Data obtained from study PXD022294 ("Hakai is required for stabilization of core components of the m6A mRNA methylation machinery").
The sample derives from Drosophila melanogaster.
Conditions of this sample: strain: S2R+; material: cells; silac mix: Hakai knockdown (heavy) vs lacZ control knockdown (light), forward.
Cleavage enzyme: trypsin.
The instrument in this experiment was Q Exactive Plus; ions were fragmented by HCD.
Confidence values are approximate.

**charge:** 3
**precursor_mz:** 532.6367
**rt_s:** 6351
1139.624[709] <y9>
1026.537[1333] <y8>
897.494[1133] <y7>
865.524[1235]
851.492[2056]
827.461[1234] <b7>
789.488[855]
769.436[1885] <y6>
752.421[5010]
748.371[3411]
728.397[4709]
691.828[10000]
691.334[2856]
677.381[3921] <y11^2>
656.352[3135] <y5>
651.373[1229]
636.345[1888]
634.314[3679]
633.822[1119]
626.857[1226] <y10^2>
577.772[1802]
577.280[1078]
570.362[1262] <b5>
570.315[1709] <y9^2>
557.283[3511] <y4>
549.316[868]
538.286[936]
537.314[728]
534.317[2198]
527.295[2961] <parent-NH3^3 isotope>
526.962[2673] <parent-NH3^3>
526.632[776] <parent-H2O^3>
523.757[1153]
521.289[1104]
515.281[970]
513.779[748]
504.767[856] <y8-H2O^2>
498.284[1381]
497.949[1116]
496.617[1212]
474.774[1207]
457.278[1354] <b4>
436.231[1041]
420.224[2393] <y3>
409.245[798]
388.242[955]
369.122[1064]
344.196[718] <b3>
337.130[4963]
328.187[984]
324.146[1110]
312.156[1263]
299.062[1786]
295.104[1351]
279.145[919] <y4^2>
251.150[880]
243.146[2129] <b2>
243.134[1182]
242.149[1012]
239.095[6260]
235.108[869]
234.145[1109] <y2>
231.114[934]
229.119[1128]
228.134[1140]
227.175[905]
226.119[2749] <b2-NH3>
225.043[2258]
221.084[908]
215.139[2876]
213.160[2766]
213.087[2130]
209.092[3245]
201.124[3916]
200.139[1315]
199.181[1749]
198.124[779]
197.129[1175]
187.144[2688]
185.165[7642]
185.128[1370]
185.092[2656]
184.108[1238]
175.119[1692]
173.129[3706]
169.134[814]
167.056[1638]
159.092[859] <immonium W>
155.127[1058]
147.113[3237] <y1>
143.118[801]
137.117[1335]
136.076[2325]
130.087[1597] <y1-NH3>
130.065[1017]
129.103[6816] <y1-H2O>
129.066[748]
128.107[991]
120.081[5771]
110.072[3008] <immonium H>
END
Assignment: NKTLIEQLVHWSK (0.99)
Chemical formula: C73H118N20O20
Error: +3.2 ppm
Intensity explained: 28%
Protein match: GTPase-GDP dissociation stimulator vimar (vimar, A1Z6S7)
Location: 444-456